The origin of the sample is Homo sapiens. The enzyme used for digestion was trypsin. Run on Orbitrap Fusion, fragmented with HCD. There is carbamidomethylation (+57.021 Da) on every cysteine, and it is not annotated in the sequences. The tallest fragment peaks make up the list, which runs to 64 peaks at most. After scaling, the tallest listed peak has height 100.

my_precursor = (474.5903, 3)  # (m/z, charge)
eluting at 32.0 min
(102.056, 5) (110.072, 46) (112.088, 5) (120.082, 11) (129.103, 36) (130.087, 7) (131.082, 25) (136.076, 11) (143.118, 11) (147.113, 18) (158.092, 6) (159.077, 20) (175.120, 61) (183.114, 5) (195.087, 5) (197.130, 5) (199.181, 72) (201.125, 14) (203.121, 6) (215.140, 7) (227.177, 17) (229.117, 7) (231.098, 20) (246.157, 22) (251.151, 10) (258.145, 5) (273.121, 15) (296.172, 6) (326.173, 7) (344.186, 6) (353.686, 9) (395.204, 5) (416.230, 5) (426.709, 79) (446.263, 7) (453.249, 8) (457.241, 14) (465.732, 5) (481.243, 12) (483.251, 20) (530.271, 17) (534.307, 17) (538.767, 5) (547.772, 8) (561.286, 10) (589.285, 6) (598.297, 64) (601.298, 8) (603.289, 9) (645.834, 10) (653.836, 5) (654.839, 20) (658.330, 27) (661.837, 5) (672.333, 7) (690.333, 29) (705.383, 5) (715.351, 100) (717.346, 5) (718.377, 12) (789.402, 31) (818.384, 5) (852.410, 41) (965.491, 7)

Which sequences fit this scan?
LLTEIHGGAGGPSGR, confident

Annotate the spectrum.
y(1) +R 175.120 | y(4) +PSG 416.230 | y(6) +GG 530.271 | y(8) +GA 658.330 | y(9) +G 715.351 | y(10) +H 852.410 | y(10)(2+) 426.709 | y(11) +I 965.491 | y(11)(2+) 483.251 | y(12)(2+) +E 547.772 | y(13)(2+) +T 598.297 | y(14)(2+) +L 654.839 | b(2) +LL 227.177 | y(1)-NH3 158.092 | y(12)-H2O(2+) 538.767 | y(14)-H2O(2+) 645.834 | a(2) 199.181 | int HG 195.087 | int LT-H2O 197.130 | int LT 215.140 | int TE 231.098 | int IH 251.151 | int TEIH 481.243 | imm E 102.056 | imm H 110.072 | imm R-NH3 112.088

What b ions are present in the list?
b2.